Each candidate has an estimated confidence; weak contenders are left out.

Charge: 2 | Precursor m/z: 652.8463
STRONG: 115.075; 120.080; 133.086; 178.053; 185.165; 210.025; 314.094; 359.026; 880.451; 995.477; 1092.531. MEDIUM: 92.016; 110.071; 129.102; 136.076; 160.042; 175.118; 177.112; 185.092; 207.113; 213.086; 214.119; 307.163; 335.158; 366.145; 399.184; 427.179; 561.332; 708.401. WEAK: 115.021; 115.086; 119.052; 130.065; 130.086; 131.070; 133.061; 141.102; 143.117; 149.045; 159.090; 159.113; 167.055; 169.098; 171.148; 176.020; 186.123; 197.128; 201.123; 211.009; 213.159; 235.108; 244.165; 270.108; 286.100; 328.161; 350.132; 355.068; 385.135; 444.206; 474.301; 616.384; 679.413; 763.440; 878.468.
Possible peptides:
* IVPDGDFSSLVR [almost certain]
Mass error: +0.6 ppm | Organism: Mus musculus | Measured neutral mass: 1303.678 Da | Specificity: one end was not made by the enzyme
Labelled peaks: 120.08 is imm. F; 175.12 is y1; 185.17 is a2; 213.16 is b2; 270.11 is internal-PDG; 350.13 is internal-DFS; 385.14 is internal-PDGD; 474.30 is y4; 561.33 is y5; 708.40 is y6; 880.45 is y8; 995.48 is y9; 1092.53 is y10

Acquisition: Derived from Mus musculus. Experimental condition: strain: C57BL/6J; material: testis; time: 8 weeks of age; extract: calmodulin immunoprecipitation eluate. The digest was prepared with trypsin. The spectra were recorded on Q Exactive HF. Charge deconvolution was applied to those fragments whose charge was readable.